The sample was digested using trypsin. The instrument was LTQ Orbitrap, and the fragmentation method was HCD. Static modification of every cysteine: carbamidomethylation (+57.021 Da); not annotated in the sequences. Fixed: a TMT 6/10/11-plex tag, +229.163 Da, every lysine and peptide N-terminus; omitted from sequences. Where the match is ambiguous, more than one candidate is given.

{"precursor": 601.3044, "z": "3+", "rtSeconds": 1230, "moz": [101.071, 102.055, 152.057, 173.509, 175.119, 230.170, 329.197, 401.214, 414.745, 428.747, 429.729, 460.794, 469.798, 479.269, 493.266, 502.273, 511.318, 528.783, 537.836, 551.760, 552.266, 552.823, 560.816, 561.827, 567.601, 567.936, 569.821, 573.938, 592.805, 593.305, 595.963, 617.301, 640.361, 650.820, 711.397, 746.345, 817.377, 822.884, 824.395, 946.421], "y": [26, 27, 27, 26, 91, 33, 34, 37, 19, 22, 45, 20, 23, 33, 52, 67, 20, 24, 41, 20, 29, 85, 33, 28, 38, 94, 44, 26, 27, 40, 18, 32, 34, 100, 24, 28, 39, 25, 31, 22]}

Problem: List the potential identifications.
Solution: ARAEAQEAEDQQAR
Assignment confidence: 0.99

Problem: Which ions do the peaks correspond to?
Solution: 101.071 -> immonium Q | 102.055 -> immonium E | 175.119 -> y1+ | 230.170 -> whole tag | 329.197 -> b4++ | 428.747 -> b6++ | 493.266 -> b7++ | 502.273 -> y4+ | 511.318 -> b3-NH3+ | 528.783 -> b8++ | 593.305 -> b9++ | 617.301 -> y5+ | 640.361 -> b4-NH3+ | 650.820 -> b10++ | 711.397 -> b5-NH3+ | 746.345 -> y6+ | 817.377 -> y7+ | 946.421 -> y8+

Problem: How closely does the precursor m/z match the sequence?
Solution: Calculation gives m/z 601.3045, hence an error of -0.2 ppm.